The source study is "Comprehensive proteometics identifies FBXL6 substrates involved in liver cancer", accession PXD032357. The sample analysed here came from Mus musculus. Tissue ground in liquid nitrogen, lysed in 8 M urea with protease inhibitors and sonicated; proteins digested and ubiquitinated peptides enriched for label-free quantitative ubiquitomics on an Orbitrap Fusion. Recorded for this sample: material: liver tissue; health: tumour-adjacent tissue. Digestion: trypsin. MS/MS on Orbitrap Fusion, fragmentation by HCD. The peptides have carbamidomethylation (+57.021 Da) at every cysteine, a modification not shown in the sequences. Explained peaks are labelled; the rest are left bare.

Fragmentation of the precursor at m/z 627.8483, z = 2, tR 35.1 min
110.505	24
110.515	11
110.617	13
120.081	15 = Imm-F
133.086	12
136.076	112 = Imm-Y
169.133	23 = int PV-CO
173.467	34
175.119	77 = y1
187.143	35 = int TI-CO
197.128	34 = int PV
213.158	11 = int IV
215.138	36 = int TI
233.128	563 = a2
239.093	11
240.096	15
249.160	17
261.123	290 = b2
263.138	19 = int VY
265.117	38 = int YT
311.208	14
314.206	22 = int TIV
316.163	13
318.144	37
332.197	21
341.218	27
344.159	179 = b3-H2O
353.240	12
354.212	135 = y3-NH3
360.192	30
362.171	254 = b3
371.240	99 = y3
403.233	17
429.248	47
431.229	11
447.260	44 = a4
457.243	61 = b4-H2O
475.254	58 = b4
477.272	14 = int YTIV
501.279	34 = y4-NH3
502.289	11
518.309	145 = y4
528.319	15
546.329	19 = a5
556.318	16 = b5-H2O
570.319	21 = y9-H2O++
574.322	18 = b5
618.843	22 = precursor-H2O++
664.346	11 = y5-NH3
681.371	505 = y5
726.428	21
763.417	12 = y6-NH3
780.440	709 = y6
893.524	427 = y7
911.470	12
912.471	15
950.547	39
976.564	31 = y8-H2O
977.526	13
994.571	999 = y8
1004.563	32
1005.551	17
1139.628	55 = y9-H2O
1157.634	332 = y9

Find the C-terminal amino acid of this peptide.
R, arginine.

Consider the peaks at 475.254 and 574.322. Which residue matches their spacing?
Peak-to-peak difference 99.068; matches valine (V), residue mass 99.068.

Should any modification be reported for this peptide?
No, there is none to report.

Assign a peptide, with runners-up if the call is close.
1. PYTIVYFPVR: 0.99

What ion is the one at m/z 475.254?
It is b4 at m/z 475.254: the first 4 residues (PYTI), charge 1+.

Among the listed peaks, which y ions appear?
y1, y3, y4, y5, y6, y7, y8 and y9.

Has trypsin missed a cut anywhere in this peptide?
None were missed.